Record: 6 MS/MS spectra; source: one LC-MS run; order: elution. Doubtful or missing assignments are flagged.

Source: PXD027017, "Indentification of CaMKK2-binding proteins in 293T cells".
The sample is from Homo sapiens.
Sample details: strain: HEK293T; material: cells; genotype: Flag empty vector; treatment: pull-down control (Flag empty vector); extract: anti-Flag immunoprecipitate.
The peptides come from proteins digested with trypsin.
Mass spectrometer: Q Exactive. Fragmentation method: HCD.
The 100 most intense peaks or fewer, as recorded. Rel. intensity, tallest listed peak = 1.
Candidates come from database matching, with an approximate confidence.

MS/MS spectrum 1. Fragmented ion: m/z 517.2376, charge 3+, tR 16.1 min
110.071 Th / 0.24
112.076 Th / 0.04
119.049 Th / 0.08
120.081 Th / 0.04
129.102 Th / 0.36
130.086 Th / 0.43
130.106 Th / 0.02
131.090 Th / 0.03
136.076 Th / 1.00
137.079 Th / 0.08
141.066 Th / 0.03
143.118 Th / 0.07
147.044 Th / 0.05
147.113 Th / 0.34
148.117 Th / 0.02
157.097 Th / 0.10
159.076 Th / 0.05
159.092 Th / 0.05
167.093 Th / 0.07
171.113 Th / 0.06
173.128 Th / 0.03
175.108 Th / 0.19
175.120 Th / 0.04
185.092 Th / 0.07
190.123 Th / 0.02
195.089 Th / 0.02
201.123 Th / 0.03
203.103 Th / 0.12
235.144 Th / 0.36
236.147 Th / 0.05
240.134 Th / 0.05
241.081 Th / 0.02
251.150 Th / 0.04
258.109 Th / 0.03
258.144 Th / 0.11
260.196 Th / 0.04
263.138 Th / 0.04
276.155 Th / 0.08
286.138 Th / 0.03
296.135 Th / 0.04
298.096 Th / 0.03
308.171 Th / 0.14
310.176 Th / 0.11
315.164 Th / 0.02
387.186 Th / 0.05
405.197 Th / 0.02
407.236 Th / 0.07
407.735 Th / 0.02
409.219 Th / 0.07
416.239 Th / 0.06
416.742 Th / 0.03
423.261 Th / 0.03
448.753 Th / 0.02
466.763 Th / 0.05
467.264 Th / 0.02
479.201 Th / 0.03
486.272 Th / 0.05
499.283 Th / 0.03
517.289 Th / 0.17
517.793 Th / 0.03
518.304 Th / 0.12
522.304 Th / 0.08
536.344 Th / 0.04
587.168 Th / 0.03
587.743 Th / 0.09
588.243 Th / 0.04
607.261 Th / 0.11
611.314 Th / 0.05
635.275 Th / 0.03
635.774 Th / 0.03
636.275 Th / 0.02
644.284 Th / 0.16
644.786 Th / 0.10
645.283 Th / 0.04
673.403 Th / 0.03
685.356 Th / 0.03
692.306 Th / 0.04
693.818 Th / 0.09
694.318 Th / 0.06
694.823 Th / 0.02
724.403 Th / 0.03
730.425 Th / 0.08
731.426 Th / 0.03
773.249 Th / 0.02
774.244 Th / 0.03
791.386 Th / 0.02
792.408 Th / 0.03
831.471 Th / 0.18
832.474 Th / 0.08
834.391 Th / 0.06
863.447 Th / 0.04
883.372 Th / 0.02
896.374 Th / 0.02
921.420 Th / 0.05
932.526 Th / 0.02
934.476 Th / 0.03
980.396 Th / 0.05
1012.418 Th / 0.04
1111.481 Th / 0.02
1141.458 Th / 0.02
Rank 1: YVLH(cam)C(cam)QGTEEEK 90%
Species: Homo sapiens
Fragment assignments: 110.071: Imm-H, 129.102: y1-H2O, 130.086: y1-NH3, 130.106: y1-H2O M+1, 131.090: y1-NH3 M+1, 136.076: Imm-Y, 137.079: Imm-Y M+1, 141.066: internal GT-H2O, 147.113: y1, 148.117: y1 M+1, 159.076: internal GT, 203.103: y3++, 235.144: a2, 236.147: a2 M+1, 258.144: y2-H2O, 263.138: b2, 276.155: y2, 308.171: internal LH(cam), 387.186: y3-H2O, 405.197: y3, 587.743: y9++, 588.243: y9++ M+1, 635.275: y10-H2O++, 635.774: y10-NH3++, 636.275: y10-NH3++ M+1, 644.284: y10++, 644.786: y10++ M+1, 645.283: y10++ M+2, 692.306: y6, 693.818: y11++, 694.318: y11++ M+1, 694.823: y11++ M+2, 980.396: y8

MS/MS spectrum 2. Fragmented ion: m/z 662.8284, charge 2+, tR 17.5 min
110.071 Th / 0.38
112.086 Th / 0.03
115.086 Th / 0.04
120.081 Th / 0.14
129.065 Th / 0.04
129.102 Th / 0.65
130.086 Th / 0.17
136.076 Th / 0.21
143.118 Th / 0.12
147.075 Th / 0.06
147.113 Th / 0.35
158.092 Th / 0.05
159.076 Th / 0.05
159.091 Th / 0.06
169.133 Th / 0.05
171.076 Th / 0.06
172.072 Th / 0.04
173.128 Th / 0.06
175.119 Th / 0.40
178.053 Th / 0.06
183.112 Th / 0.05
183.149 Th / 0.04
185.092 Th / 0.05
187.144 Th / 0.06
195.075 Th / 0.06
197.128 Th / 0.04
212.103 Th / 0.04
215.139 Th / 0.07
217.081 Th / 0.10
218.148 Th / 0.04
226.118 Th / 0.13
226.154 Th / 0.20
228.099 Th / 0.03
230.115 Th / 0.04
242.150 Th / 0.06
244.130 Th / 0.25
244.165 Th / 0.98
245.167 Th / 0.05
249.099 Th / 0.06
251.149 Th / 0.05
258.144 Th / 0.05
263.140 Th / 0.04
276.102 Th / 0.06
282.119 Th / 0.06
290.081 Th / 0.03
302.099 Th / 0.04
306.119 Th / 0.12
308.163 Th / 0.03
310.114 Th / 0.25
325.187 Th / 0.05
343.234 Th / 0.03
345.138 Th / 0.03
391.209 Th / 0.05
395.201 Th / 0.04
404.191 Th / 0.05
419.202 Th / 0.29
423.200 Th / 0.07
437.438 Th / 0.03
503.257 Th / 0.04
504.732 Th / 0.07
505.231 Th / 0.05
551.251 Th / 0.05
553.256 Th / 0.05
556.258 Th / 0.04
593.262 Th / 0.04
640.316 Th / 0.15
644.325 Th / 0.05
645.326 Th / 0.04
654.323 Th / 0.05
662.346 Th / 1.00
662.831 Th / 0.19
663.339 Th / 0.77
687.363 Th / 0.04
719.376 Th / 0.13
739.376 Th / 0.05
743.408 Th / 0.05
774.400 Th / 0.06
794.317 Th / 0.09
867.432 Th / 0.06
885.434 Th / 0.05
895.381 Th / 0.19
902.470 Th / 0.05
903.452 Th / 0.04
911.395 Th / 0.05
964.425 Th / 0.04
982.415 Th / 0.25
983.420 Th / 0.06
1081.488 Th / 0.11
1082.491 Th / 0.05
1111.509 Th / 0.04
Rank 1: N(deam)GHLQSESGAVPK 95%
Species: Homo sapiens
Fragment assignments: 110.071: Imm-H, 129.102: y1-H2O, 130.086: y1-NH3, 147.113: y1, 226.154: y2-H2O, 244.165: y2, 245.167: y2 M+1, 282.119: a3, 310.114: b3, 325.187: internal GAVP, 343.234: y3, 345.138: internal QSE, 395.201: a4, 423.200: b4, 551.251: b5, 654.323: precursor-NH3++, 662.831: precursor++, 687.363: y7, 774.400: y8, 885.434: y9-NH3, 902.470: y9, 911.395: b9, 964.425: b10-H2O, 982.415: b10, 983.420: b10 M+1, 1081.488: b11, 1082.491: b11 M+1

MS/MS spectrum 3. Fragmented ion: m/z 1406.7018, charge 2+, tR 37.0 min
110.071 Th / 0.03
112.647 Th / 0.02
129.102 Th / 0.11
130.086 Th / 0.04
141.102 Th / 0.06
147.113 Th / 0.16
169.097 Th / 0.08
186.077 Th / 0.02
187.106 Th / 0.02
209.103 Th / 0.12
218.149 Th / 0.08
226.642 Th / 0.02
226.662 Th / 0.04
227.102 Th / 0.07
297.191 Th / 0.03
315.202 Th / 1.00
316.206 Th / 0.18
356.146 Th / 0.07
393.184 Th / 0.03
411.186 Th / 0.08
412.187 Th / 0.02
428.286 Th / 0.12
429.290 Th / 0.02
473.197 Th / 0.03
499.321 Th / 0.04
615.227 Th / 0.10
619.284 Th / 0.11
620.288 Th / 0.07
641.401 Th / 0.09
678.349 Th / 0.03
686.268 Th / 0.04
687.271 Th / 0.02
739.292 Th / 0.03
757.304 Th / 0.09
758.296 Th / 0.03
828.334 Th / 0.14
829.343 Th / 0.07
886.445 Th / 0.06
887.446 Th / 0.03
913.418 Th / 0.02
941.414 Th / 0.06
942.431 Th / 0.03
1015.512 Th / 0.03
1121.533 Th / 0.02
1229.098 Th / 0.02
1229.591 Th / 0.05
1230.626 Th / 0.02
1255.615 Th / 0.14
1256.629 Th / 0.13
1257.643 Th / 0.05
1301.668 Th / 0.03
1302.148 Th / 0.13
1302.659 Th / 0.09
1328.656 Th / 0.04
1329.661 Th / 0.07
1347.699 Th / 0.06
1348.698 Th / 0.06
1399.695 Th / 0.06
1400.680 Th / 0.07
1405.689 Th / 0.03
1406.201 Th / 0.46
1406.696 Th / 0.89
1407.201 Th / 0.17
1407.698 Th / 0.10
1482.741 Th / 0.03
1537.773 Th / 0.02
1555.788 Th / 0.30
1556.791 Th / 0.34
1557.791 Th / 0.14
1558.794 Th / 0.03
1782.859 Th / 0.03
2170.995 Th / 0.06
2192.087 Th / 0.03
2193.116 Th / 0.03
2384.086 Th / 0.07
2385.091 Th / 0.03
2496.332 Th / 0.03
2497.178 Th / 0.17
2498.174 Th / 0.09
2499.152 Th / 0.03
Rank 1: HAPSPEPAVQGTGVAGVPEESGDAAAIPAK via the M+2 peak 75%; HAPSPEPAVQ(deam)GTGVAGVPEESGDAAAIPAK via the M+1 peak 15%
Species: Homo sapiens
Fragment assignments under the best match: 110.071: Imm-H, 129.102: y1-H2O, 130.086: y1-NH3, 141.102: internal AP-CO, 147.113: y1, 169.097: internal AP, 209.103: b2, 218.149: y2, 227.102: internal PE, 297.191: y3-H2O, 315.202: y3, 316.206: y3 M+1, 356.146: internal PEE, 393.184: b4, 411.186: internal PSPE, 412.187: internal PSPE M+1, 428.286: y4, 429.290: y4 M+1, 499.321: y5, 615.227: internal PEESGD, 619.284: b6, 620.288: b6 M+1, 641.401: y7, 886.445: b9, 887.446: b9 M+1, 1229.591: b13, 1255.615: y13, 1328.656: b14, 1329.661: b14 M+1, 1399.695: b15, 1482.741: y16, 1537.773: b17-H2O, 1555.788: b17, 1556.791: b17 M+1, 1557.791: b17 M+2, 1558.794: b17 M+3

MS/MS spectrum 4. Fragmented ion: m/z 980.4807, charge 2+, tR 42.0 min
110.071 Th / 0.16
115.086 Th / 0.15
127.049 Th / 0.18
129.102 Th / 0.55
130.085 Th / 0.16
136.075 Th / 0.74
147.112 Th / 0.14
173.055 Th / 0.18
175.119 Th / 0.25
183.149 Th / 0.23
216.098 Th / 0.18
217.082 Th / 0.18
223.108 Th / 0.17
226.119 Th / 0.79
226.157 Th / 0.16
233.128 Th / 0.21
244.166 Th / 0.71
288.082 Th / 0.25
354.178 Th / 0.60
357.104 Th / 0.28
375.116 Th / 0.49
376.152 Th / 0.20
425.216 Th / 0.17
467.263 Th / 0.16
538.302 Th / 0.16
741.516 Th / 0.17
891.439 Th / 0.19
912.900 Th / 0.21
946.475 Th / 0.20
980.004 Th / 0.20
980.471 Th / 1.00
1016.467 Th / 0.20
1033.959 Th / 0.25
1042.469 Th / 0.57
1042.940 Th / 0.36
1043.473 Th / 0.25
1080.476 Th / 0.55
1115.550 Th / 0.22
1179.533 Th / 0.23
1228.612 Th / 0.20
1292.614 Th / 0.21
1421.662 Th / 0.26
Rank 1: IPQQAELVDEDAM(ox)SQIR via the M+1 peak 90%
Species: Homo sapiens
Fragment assignments: 175.119: y1, 183.149: a2, 467.263: b4, 538.302: b5, 1016.467: y9-CH4SO, 1080.476: y9, 1179.533: y10, 1292.614: y11, 1421.662: y12

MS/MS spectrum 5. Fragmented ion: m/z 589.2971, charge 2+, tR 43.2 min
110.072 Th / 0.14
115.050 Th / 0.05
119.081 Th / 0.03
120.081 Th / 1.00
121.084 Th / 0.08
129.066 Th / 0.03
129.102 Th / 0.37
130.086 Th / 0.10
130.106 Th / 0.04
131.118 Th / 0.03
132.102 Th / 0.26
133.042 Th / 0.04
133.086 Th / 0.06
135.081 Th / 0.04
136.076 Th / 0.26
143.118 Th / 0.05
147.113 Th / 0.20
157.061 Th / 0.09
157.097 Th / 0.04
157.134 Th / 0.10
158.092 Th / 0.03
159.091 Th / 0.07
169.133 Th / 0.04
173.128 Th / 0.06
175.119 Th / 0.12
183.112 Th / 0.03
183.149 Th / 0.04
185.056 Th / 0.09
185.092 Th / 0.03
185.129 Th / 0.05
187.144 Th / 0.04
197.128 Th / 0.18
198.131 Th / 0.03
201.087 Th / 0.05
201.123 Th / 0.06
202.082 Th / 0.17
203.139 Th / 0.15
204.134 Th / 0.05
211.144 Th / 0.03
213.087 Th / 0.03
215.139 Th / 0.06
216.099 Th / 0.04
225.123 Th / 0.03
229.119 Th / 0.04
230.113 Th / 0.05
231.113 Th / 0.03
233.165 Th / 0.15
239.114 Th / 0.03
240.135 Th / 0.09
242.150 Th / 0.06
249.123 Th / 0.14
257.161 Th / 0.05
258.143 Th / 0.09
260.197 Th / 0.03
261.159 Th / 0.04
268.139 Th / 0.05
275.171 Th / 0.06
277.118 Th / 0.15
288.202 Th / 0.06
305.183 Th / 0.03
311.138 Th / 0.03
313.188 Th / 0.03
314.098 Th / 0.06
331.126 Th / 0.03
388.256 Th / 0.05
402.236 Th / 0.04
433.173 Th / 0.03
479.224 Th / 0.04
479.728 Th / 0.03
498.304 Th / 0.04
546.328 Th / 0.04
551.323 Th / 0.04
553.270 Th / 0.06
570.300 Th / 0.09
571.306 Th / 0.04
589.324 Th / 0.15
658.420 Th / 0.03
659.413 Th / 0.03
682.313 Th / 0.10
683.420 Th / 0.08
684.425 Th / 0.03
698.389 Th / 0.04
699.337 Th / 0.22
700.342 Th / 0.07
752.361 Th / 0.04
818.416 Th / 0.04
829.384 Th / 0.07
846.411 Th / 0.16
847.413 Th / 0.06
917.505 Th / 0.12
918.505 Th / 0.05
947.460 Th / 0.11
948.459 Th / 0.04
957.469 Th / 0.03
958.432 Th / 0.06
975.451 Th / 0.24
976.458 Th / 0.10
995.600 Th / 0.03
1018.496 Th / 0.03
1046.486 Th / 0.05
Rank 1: QRID(cam)EFEAL 75%; (cam)-QRIDEFEAL 5%; something else 20%
Fragment assignments under the best match: 120.081: Imm-F, 121.084: Imm-F M+1, 132.102: y1, 185.129: y2-H2O, 203.139: y2, 268.139: b2-NH3, 479.224: b7-H2O++, 479.728: b7-H2O++ M+1, 553.270: b4-NH3, 570.300: b4, 571.306: b4 M+1, 682.313: b5-NH3, 699.337: b5, 700.342: b5 M+1, 818.416: a6, 829.384: b6-NH3, 846.411: b6, 847.413: b6 M+1, 947.460: a7, 948.459: a7 M+1, 958.432: b7-NH3, 975.451: b7, 976.458: b7 M+1, 1018.496: a8, 1046.486: b8

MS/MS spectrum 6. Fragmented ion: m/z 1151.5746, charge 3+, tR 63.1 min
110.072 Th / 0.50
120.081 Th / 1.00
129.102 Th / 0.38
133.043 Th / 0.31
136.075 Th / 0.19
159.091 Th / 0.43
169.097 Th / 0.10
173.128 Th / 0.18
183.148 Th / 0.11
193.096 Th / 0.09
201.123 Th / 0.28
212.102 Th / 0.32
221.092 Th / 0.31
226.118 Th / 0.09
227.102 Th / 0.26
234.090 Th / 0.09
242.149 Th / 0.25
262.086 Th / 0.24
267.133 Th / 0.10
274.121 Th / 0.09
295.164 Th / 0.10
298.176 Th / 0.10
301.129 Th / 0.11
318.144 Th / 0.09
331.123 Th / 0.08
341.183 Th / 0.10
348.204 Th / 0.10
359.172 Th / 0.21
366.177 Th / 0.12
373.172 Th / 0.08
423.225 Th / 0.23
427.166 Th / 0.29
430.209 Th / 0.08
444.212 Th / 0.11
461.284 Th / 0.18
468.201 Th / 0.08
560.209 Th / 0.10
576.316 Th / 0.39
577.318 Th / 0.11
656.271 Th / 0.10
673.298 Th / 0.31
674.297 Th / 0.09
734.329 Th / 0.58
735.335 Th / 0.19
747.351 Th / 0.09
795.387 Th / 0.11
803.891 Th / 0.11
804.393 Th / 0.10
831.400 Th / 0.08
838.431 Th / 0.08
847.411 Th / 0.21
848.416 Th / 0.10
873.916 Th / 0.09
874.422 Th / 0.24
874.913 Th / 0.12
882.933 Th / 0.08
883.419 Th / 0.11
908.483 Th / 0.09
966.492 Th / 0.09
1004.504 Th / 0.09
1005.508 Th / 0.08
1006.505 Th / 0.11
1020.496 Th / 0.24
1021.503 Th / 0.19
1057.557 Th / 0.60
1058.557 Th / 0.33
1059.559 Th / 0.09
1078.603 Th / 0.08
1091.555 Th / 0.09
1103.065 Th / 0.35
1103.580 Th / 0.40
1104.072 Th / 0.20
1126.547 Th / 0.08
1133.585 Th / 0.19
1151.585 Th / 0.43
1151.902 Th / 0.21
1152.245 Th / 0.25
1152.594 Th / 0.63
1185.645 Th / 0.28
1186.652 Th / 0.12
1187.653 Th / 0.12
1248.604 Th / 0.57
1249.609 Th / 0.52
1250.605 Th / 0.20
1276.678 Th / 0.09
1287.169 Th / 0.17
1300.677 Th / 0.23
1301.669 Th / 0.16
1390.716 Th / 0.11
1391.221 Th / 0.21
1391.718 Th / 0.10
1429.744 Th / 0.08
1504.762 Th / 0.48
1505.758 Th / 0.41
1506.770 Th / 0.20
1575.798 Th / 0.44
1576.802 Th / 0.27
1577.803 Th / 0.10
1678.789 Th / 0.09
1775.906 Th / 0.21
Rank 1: LSGDWNPLHIDPNFASLAGFDKPILHGLC(cam)TF 99%
Species: Homo sapiens
Fragment assignments: 110.072: Imm-H, 120.081: Imm-F, 133.043: Imm-C(cam), 159.091: Imm-W, 173.128: a2, 201.123: b2, 212.102: internal NP, 234.090: internal C(cam)T-CO, 242.149: internal LAG, 262.086: internal C(cam)T, 267.133: y2, 274.121: internal LC(cam), 301.129: internal WN, 341.183: internal DKP, 348.204: internal PLH, 359.172: internal PNF, 366.177: internal HID, 373.172: b4, 427.166: y3, 430.209: internal PNFA, 468.201: internal HGLC(cam), 576.316: internal PLHID, 577.318: internal PLHID M+1, 656.271: b6-NH3, 673.298: b6, 674.297: b6 M+1, 734.329: y6, 735.335: y6 M+1, 795.387: b14-NH3++, 803.891: b14++, 804.393: b14++ M+1, 847.411: y7, 848.416: y7 M+1, 873.916: b16-H2O++, 874.422: b16-NH3++, 882.933: b16++, 883.419: b8, 1020.496: b9, 1021.503: b9 M+1, 1057.557: y9, 1058.557: y9 M+1, 1059.559: y9 M+2, 1103.065: y20++, 1133.585: b10, 1185.645: y10, 1186.652: y10 M+1, 1187.653: y10 M+2, 1248.604: b11, 1249.609: b11 M+1, 1250.605: b11 M+2, 1300.677: y11, 1301.669: y11 M+1, 1390.716: y25++, 1391.221: y25++ M+1, 1391.718: y25++ M+2, 1429.744: y12-H2O, 1504.762: y13, 1505.758: y13 M+1, 1506.770: y13 M+2, 1575.798: y14, 1576.802: y14 M+1, 1577.803: y14 M+2, 1775.906: y16